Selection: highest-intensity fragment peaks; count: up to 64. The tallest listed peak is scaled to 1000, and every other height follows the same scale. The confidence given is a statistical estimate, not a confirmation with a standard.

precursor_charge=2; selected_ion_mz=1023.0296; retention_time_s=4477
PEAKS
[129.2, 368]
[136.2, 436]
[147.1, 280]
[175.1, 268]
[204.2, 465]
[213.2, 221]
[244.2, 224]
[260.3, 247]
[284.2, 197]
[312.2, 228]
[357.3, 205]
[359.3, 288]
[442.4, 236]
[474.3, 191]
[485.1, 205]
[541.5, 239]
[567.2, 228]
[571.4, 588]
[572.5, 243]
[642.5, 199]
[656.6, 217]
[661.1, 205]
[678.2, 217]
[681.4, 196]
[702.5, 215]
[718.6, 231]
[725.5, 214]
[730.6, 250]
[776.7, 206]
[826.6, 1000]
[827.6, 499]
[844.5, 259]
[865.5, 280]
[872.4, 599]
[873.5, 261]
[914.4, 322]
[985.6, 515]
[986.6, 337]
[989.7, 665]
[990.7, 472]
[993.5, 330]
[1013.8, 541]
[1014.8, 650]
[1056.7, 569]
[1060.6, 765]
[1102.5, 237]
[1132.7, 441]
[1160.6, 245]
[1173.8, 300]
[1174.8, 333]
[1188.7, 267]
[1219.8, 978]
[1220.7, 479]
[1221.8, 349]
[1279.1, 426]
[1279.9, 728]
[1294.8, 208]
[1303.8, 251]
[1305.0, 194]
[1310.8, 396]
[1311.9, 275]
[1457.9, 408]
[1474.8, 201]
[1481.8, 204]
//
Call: VSAC[Carbamidomethyl]GIFHIAYPSAPDVLK, 0.99
Modifications: carbamidomethylation on C4; Monoisotopic mass: 2044.0452 Da; Intensity explained: 56%; Backbone bonds with an ion: 12 of 18; Observed mass: 2044.045 Da; Residues the ladder does not order: V1-I6, P12-S13
Peak labels:
y(1): 147.1
y(2): 260.3
y(3): 359.3
y(4): 474.3
y(5): 571.4
y(6): 642.5
y(8): 826.6
y(9): 989.7
y(10): 1060.6
y(11): 1173.8
y(12): 1310.8
y(13): 1457.9
b(8): 872.4
b(9): 985.6
b(10): 1056.7
b(11): 1219.8
b(13)^2: 702.5
b(14): 1474.8
y(1)-H2O: 129.2
a(8): 844.5
precursor-H2O^2: 1013.8
Imm-Y: 136.2
y(5) M+1: 572.5
y(8) M+1: 827.6
b(8) M+1: 873.5
b(9) M+1: 986.6
y(9) M+1: 990.7
b(11) M+1: 1220.7
y(12) M+1: 1311.9

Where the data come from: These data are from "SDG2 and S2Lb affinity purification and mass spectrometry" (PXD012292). The sample is from Arabidopsis thaliana. Sample details: material: seedlings; time: 10 days old. Cleavage enzyme: trypsin. Measured on Orbitrap Fusion. Fragment tolerance: 0.5 m/z.